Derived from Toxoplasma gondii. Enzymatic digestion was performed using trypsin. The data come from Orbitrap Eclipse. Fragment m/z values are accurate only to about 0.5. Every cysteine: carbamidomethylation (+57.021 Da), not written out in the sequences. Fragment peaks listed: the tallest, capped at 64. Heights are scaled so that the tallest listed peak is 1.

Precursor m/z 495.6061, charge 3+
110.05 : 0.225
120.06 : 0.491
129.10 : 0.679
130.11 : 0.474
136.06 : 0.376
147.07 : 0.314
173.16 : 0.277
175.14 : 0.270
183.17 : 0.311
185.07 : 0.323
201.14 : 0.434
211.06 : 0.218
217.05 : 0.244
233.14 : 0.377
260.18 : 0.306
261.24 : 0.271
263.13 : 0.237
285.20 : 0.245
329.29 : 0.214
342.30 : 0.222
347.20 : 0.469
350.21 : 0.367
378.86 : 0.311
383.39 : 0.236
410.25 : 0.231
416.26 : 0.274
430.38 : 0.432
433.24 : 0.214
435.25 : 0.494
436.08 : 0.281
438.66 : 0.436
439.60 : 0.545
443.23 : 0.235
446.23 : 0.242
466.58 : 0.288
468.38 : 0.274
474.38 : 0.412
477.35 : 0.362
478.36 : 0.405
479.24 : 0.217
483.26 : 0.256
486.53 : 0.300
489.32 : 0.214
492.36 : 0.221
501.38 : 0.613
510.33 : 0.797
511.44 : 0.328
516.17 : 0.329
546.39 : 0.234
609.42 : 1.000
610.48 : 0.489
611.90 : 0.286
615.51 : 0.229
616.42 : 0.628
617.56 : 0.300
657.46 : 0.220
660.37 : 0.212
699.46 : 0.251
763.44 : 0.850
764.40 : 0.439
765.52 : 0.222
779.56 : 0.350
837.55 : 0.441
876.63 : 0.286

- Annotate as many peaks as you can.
  147.07	y1 +K
260.18	y2 +L
347.20	y3 +S
510.33	y4 +Y
609.42	y5 +V
837.55	y7 +DI
329.29	b3 +KTV
430.38	b4 +T
501.38	b5 +A
763.44	b7 +M[+15.9949]D
876.63	b8 +I
438.66	b8++
492.36	y4-H2O
136.06	imm Y
511.44	y4 isotope
610.48	y5 isotope
764.40	b7 isotope

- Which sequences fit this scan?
  KTVTAM[+15.9949]DIVYSLK (99%)

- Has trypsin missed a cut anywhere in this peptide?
  1, on the C-terminal side of K1.